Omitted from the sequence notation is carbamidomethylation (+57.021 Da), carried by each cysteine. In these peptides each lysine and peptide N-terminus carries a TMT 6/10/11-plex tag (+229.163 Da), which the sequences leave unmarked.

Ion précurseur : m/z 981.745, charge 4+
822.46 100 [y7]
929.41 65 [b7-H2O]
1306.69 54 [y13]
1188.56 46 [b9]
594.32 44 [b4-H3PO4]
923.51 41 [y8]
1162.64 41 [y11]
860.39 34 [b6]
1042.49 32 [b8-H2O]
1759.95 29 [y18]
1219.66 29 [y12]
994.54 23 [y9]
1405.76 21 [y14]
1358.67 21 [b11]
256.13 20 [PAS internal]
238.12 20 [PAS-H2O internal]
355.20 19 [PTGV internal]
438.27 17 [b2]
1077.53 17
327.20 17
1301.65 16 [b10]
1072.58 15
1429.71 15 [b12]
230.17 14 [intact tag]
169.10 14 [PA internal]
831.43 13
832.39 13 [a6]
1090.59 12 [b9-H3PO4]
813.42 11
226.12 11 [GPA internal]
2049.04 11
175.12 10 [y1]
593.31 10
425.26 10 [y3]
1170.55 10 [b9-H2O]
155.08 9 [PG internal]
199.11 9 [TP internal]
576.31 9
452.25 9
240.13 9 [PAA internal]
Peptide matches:
#1 AHSS(ph)PASLQLGAVS(ph)PGTLTPTGVVSGPAATPTAQHLR 40%
#2 AHSS(ph)PASLQLGAVSPGTLT(ph)PTGVVSGPAATPTAQHLR 20%
#3 AHS(ph)SPASLQLGAVS(ph)PGTLTPTGVVSGPAATPTAQHLR 15%
#4 AHS(ph)SPASLQLGAVSPGTLT(ph)PTGVVSGPAATPTAQHLR 5%
Measured neutral mass: 3922.951 Da

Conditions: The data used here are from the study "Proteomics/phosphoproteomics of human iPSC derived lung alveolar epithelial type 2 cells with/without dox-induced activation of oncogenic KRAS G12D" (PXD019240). The sample originates from Homo sapiens. Cleaved with trypsin. Which instrument? Q Exactive HF-X. Peaks come from MaxQuant's processed lists, in which most multiply charged fragments are given as 1+.